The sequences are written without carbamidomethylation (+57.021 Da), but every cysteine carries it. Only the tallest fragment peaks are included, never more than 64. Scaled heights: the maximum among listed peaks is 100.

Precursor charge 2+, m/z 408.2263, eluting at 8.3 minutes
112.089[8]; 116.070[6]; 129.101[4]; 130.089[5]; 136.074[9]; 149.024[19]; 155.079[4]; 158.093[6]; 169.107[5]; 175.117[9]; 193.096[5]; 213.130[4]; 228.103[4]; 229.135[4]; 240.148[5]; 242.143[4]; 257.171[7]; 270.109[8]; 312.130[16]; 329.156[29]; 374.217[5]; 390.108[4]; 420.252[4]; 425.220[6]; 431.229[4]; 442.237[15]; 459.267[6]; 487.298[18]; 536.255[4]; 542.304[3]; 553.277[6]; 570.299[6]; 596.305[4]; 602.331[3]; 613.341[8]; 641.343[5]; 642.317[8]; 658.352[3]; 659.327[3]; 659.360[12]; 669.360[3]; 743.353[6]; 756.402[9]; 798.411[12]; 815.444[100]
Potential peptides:
  RGDLQAR: 99%
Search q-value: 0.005
Fragment ions:
  175.117 y1
  374.217 y3
  487.298 y4
  602.331 y5
  659.360 y6
  329.156 b3
  442.237 b4
  570.299 b5
  641.343 b6
  158.093 y1-NH3
  229.135 y2-NH3
  642.317 y6-NH3
  312.130 b3-NH3
  425.220 b4-NH3
  553.277 b5-NH3
  542.304 a5
  613.341 a6
  815.444 p
  112.089 imm R-NH3

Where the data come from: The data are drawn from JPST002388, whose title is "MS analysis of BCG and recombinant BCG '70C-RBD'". Conditions of this sample: organism: Mycobacterium bovis BCG; medium: Sauton medium; extract: SDS-PAGE gel band, in-gel trypsin digest. Enzyme: trypsin. The peptides were measured on TripleTOF 5600.